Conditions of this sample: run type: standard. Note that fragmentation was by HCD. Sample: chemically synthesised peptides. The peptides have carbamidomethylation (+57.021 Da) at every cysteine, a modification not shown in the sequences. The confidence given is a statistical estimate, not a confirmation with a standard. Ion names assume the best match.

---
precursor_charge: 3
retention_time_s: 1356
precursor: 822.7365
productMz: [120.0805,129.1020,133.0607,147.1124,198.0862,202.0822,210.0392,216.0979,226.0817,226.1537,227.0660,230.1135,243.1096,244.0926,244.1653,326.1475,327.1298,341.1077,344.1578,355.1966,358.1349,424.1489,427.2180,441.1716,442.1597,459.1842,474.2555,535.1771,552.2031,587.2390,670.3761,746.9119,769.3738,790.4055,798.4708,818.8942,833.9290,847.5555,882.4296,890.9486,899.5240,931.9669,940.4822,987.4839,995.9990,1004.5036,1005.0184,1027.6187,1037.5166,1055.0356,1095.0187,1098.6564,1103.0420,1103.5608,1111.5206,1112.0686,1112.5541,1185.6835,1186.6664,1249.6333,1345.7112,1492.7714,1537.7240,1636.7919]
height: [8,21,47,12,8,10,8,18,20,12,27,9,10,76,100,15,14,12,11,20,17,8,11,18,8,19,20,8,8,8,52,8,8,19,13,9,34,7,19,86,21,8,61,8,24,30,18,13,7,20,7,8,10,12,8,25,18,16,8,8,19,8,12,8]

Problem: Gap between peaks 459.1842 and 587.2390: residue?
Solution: Spacing 128.0548 -> glutamine (Q), residue mass 128.0586.

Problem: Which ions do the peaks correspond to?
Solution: [(147.1124, "y1 +K"), (244.1653, "y2 +P"), (474.2555, "y4 +TE"), (670.3761, "y6 +PV"), (798.4708, "y7 +K"), (899.5240, "y8 +T"), (1027.6187, "y9 +K"), (1098.6564, "y10 +A"), (1185.6835, "y11 +S"), (1345.7112, "y12 +C"), (1492.7714, "y13 +F"), (790.4055, "y14(2+) +S"), (833.9290, "y15(2+) +S"), (890.9486, "y16(2+) +N"), (940.4822, "y17(2+) +V"), (1004.5036, "y18(2+) +Q"), (1055.0356, "y19(2+) +T"), (1112.0686, "y20(2+) +N"), (244.0926, "b2 +DQ"), (358.1349, "b3 +N"), (459.1842, "b4 +T"), (587.2390, "b5 +Q"), (129.1020, "y1-H2O"), (226.1537, "y2-H2O"), (355.1966, "y3-H2O"), (882.4296, "y16-NH3(2+)"), (931.9669, "y17-NH3(2+)"), (995.9990, "y18-NH3(2+)"), (1103.0420, "y20-H2O(2+)"), (226.0817, "b2-H2O"), (227.0660, "b2-NH3"), (341.1077, "b3-NH3"), (441.1716, "b4-H2O"), (442.1597, "b4-NH3"), (216.0979, "a2"), (202.0822, "internal-NS"), (230.1135, "internal-TQ"), (243.1096, "internal-QN"), (326.1475, "internal-QNT-H2O"), (344.1578, "internal-QNT"), (427.2180, "internal-PVTE"), (120.0805, "F immonium")]

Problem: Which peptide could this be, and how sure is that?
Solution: DQNTQVNSSFCSAKTKPVTEPK
ID confidence: 0.99

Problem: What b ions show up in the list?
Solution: b2, b3, b4 and b5.